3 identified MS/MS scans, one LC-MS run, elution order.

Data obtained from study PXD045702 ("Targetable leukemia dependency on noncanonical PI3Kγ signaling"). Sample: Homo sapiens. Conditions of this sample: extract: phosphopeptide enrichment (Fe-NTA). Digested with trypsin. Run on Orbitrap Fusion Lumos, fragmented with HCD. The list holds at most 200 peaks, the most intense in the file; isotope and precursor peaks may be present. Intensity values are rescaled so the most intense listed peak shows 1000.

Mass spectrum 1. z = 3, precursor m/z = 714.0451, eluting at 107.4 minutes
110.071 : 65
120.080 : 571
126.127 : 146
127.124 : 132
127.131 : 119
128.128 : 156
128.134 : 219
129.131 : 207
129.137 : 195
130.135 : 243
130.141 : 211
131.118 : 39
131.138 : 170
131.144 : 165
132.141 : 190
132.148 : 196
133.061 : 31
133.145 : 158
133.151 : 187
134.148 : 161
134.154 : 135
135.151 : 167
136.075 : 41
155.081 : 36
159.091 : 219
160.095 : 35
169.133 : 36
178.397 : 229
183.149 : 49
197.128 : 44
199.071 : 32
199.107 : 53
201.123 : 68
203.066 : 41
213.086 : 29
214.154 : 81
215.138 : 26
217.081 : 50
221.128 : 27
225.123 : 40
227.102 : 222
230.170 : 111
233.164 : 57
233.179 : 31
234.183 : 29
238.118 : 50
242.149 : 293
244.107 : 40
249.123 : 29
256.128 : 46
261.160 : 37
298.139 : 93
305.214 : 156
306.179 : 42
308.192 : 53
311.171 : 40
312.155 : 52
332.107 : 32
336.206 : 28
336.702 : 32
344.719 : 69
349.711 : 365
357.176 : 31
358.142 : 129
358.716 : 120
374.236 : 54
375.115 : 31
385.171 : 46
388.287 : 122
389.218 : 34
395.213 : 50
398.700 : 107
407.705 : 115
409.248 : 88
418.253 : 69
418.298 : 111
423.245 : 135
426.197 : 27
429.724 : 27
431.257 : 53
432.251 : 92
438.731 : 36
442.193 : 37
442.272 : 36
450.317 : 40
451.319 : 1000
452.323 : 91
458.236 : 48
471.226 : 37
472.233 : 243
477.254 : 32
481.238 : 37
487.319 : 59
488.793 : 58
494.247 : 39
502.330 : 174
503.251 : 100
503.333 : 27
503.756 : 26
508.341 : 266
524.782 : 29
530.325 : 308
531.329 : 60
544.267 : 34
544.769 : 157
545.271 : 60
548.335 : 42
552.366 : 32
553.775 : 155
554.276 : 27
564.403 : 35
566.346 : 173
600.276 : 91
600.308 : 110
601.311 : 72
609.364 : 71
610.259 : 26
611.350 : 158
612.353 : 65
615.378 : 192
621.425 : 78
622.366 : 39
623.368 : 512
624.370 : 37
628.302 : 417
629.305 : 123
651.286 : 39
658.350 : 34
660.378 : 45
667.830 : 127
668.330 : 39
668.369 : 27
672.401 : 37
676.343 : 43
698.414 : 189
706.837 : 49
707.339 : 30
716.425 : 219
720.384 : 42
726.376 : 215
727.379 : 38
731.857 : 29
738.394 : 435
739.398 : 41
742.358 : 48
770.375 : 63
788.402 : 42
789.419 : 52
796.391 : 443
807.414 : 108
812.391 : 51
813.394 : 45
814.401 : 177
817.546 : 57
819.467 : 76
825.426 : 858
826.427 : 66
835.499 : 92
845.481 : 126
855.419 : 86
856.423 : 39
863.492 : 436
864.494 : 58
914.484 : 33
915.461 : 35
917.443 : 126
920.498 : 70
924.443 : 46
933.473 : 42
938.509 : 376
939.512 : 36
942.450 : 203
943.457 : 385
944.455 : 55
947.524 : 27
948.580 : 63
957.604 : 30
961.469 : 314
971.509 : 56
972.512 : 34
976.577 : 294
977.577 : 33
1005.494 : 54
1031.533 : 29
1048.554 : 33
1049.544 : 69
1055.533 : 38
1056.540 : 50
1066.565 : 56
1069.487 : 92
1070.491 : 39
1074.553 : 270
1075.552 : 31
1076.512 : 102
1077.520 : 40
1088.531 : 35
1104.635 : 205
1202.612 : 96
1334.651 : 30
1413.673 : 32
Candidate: [TMTpro]-LS[Phospho]QTFLQLSDGDK[TMTpro]
Conf.: almost certain, 99%
Could also be: none
Chemical formula: C79[13C]14H153N18[15N]4O32P
Bonds covered: 10 of 12
Protein's organism: Homo sapiens
Labelled peaks:
120.080,imm. F
126.127,tag reporter
127.124,tag reporter
127.131,tag reporter
128.128,tag reporter
128.134,tag reporter
129.131,tag reporter
129.137,tag reporter
130.135,tag reporter
130.141,tag reporter
131.138,tag reporter
131.144,tag reporter
132.141,tag reporter
132.148,tag reporter
133.145,tag reporter
133.151,tag reporter
134.148,tag reporter
134.154,tag reporter
135.151,tag reporter
201.123,internal-LS
203.066,internal-SD
214.154,internal-LQ-CO
221.128,internal-TF-CO
233.164,internal-FL-CO
242.149,internal-LQ
249.123,internal-TF
261.160,internal-FL
305.214,whole tag
375.115,internal-SDGD
389.218,internal-FLQ
418.298,b1
451.319,y1
452.323,y1 13C
487.319,b2-H3PO4
524.782,y7-H2O 2+
548.335,y2-H2O
566.346,y2
615.378,b3-H3PO4
623.368,y3
624.370,y3 13C
716.425,b4-H3PO4
720.384,y4-H2O
738.394,y4
739.398,y4 13C
796.391,b4-H2O
807.414,y5-H2O
814.401,b4
825.426,y5
826.427,y5 13C
863.492,b5-H3PO4
864.494,b5-H3PO4 13C
920.498,y6-H2O
933.473,a5
938.509,y6
939.512,y6 13C
943.457,b5-H2O
944.455,b5-H2O 13C
961.469,b5
976.577,b6-H3PO4
977.577,b6-H3PO4 13C
1048.554,y7-H2O
1049.544,y7-NH3
1056.540,b6-H2O
1066.565,y7
1074.553,b6
1075.552,b6 13C
1104.635,b7-H3PO4
1202.612,b7

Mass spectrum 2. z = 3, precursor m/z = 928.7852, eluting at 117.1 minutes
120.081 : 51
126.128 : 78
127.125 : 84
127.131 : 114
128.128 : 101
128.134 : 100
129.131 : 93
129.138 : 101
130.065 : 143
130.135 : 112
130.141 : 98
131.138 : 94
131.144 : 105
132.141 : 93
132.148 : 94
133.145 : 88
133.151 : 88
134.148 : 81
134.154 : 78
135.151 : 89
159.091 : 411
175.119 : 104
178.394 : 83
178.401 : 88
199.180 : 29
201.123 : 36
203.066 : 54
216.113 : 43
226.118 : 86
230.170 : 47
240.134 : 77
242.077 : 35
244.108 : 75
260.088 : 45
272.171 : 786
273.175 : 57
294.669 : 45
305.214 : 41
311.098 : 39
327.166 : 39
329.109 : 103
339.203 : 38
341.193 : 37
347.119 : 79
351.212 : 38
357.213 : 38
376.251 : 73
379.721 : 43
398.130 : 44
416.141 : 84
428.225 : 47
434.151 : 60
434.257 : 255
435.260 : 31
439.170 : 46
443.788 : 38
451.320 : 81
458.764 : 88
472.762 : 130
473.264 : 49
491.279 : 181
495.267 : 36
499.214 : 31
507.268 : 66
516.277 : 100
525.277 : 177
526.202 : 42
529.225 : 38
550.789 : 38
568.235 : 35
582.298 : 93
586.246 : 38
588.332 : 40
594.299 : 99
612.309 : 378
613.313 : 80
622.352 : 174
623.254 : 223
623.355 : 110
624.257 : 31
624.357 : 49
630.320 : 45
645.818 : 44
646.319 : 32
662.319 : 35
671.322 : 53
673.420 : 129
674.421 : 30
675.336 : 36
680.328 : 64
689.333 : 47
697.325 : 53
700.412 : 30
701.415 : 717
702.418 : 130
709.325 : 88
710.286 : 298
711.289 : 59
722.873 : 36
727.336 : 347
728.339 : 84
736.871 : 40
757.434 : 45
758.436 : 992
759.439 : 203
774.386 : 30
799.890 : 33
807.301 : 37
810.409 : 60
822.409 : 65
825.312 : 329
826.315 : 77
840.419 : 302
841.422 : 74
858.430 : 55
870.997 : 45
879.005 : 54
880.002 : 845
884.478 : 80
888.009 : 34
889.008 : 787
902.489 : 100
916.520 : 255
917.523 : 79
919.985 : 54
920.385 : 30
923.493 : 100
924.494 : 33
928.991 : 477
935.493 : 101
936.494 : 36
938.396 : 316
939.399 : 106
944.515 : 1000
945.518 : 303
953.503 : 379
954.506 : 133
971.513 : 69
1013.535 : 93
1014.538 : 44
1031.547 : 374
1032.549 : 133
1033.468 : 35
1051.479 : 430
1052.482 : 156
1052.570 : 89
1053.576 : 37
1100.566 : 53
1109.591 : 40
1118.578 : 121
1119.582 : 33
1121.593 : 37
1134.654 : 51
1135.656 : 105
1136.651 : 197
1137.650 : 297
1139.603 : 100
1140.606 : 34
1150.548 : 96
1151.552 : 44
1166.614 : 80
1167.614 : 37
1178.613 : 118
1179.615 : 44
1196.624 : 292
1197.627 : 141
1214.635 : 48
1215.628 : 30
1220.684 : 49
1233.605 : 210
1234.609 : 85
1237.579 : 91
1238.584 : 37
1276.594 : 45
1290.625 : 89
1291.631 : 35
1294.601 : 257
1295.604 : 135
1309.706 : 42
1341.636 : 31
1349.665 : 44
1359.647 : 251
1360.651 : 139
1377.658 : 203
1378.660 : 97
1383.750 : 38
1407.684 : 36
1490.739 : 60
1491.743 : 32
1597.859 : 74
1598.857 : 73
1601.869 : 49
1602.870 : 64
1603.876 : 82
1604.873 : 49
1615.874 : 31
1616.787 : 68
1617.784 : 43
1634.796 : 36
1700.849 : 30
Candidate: [TMTpro]-EGPLGWSSDGSLGSVLLDSPSS[Phospho]PR
Conf.: highly likely, 95%
Could also be: none
Chemical formula: C111[13C]7H188N29[15N]2O44P
Bonds covered: 23 of 23
Protein's organism: Homo sapiens
Labelled peaks:
126.128,tag reporter
127.125,tag reporter
127.131,tag reporter
128.128,tag reporter
128.134,tag reporter
129.131,tag reporter
129.138,tag reporter
130.135,tag reporter
130.141,tag reporter
131.138,tag reporter
131.144,tag reporter
132.141,tag reporter
132.148,tag reporter
133.145,tag reporter
133.151,tag reporter
134.148,tag reporter
134.154,tag reporter
135.151,tag reporter
159.091,imm. W
175.119,y1
201.123,internal-SL
203.066,internal-SD
216.113,internal-GW-CO
242.077,internal-SDG-H2O
244.108,internal-GW
260.088,internal-SDG
272.171,y2
273.175,y2 13C
305.214,whole tag
341.193,y3-H3PO4
347.119,internal-SSDG
357.213,internal-LGSV
428.225,y4-H3PO4
434.257,b1
435.260,b1 13C
439.170,y3
491.279,b2
525.277,y5-H3PO4
526.202,y4
588.332,b3
612.309,y6-H3PO4
613.313,y6-H3PO4 13C
623.254,y5
624.257,y5 13C
673.420,a4
674.421,a4 13C
701.415,b4
702.418,b4 13C
710.286,y6
711.289,y6 13C
727.336,y7-H3PO4
728.339,y7-H3PO4 13C
758.436,b5
759.439,b5 13C
807.301,y7-H2O
825.312,y7
826.315,y7 13C
840.419,y8-H3PO4
841.422,y8-H3PO4 13C
916.520,a6
917.523,a6 13C
920.385,y8-H2O
938.396,y8
939.399,y8 13C
944.515,b6
945.518,b6 13C
953.503,y9-H3PO4
954.506,y9-H3PO4 13C
1013.535,b7-H2O
1014.538,b7-H2O 13C
1031.547,b7
1032.549,b7 13C
1033.468,y9-H2O
1051.479,y9
1052.482,y9 13C
1052.570,y10-H3PO4
1053.576,y10-H3PO4 13C
1100.566,b8-H2O
1118.578,b8
1119.582,b8 13C
1139.603,y11-H3PO4
1140.606,y11-H3PO4 13C
1150.548,y10
1151.552,y10 13C
1196.624,y12-H3PO4
1197.627,y12-H3PO4 13C
1233.605,b9
1234.609,b9 13C
1237.579,y11
1238.584,y11 13C
1276.594,y12-H2O
1290.625,b10
1291.631,b10 13C
1294.601,y12
1295.604,y12 13C
1309.706,y13-H3PO4
1349.665,a11
1359.647,b11-H2O
1360.651,b11-H2O 13C
1377.658,b11
1378.660,b11 13C
1407.684,y13
1490.739,b12
1491.743,b12 13C
1616.787,b14-H2O
1617.784,b14-H2O 13C
1634.796,b14

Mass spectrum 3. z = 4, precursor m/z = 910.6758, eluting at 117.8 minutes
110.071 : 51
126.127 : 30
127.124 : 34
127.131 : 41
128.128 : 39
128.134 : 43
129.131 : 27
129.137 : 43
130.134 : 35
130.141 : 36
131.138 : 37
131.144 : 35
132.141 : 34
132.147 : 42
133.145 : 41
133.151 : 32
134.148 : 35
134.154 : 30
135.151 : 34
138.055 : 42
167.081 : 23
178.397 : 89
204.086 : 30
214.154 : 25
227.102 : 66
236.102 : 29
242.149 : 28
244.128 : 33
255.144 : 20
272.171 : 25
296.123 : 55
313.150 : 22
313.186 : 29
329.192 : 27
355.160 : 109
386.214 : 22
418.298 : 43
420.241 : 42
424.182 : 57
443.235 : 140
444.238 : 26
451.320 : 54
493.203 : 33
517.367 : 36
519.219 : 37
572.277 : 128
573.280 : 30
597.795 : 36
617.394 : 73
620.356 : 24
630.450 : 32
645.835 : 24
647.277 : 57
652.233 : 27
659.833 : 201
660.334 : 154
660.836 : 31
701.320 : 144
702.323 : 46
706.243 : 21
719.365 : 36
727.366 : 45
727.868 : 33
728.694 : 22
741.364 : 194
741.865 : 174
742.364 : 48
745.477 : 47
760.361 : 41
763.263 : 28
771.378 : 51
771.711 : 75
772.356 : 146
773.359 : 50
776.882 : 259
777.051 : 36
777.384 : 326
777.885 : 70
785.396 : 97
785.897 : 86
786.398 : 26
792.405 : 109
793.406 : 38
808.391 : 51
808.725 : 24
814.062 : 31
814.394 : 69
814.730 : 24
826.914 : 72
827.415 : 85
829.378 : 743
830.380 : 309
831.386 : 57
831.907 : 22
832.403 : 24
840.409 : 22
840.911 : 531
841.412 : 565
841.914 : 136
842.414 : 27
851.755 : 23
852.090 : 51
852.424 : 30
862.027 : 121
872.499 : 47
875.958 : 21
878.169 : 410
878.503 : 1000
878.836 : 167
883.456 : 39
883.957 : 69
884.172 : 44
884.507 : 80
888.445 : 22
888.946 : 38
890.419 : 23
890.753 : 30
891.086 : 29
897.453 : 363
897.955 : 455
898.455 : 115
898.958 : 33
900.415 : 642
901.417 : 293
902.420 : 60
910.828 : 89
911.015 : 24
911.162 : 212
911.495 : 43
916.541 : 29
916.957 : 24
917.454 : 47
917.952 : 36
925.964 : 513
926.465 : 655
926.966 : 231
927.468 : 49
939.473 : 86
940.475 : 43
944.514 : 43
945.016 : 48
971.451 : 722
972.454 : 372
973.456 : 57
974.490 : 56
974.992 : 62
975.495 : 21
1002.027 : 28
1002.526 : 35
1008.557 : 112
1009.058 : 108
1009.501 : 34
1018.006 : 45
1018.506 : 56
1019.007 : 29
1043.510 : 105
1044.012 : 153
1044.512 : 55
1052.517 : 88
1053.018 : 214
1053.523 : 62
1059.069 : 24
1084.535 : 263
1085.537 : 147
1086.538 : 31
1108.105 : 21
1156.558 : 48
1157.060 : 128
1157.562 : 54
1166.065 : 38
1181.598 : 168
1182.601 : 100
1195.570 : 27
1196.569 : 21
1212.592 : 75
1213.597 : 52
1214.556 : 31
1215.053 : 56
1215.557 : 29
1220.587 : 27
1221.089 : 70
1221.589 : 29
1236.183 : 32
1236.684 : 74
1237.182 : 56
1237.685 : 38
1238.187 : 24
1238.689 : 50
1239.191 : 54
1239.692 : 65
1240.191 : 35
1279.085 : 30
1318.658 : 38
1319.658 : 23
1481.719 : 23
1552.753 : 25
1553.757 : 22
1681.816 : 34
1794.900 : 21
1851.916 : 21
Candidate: [TMTpro]-DSLGDFIEHYAQLGPSS[Phospho]PEQLAAGAEEGGGPR
Conf.: highly likely, 95%
Could also be: none
Chemical formula: C148[13C]7H237N40[15N]2O57P
Bonds covered: 25 of 31
Protein's organism: Homo sapiens
Labelled peaks:
110.071,imm. H
126.127,tag reporter
127.124,tag reporter
127.131,tag reporter
128.128,tag reporter
128.134,tag reporter
129.131,tag reporter
129.137,tag reporter
130.134,tag reporter
130.141,tag reporter
131.138,tag reporter
131.144,tag reporter
132.141,tag reporter
132.147,tag reporter
133.145,tag reporter
133.151,tag reporter
134.148,tag reporter
134.154,tag reporter
135.151,tag reporter
214.154,internal-QL-CO
227.102,internal-PE
242.149,internal-QL
255.144,y2-NH3
272.171,y2
313.186,internal-AQL
329.192,y3
355.160,internal-PEQ
386.214,y4
420.241,b1
443.235,y5
444.238,y5 13C
572.277,y6
573.280,y6 13C
597.795,y13-H2O 2+
620.356,b3
659.833,b9 2+
660.334,b9 2+ 13C
660.836,b9 2+ 13C2
701.320,y7
702.323,y7 13C
706.243,internal-PSS[Phospho]PEQ
741.364,b10 2+
741.865,b10 2+ 13C
742.364,b10 2+ 13C2
772.356,y8
773.359,y8 13C
776.882,b11 2+
777.384,b11 2+ 13C
777.885,b11 2+ 13C2
792.405,b5
793.406,b5 13C
829.378,y9
830.380,y9 13C
831.386,y9 13C2
831.907,b12-H2O 2+
832.403,b12-H2O 2+ 13C
840.911,b12 2+
841.412,b12 2+ 13C
841.914,b12 2+ 13C2
842.414,b12 2+ 13C3
888.445,b13-H2O 2+
888.946,b13-NH3 2+
897.453,b13 2+
897.955,b13 2+ 13C
898.455,b13 2+ 13C2
898.958,b13 2+ 13C3
900.415,y10
901.417,y10 13C
902.420,y10 13C2
916.957,b14-H2O 2+
917.454,b14-NH3 2+
917.952,b14-NH3 2+ 13C
925.964,b14 2+
926.465,b14 2+ 13C
926.966,b14 2+ 13C2
927.468,b14 2+ 13C3
939.473,b6
940.475,b6 13C
971.451,y11
972.454,y11 13C
973.456,y11 13C2
974.490,b15 2+
974.992,b15 2+ 13C
975.495,b15 2+ 13C2
1009.501,b16-NH3 2+
1018.006,b16 2+
1018.506,b16 2+ 13C
1019.007,b16 2+ 13C2
1052.517,b17-H3PO4 2+
1053.018,b17-H3PO4 2+ 13C
1053.523,b17-H3PO4 2+ 13C2
1084.535,y12
1085.537,y12 13C
1086.538,y12 13C2
1181.598,b8
1182.601,b8 13C
1195.570,y13-NH3
1196.569,y13-NH3 13C
1212.592,y13
1213.597,y13 13C
1214.556,b19 2+
1215.053,b19 2+ 13C
1215.557,b19 2+ 13C2
1318.658,b9
1319.658,b9 13C
1481.719,b10
1552.753,b11
1553.757,b11 13C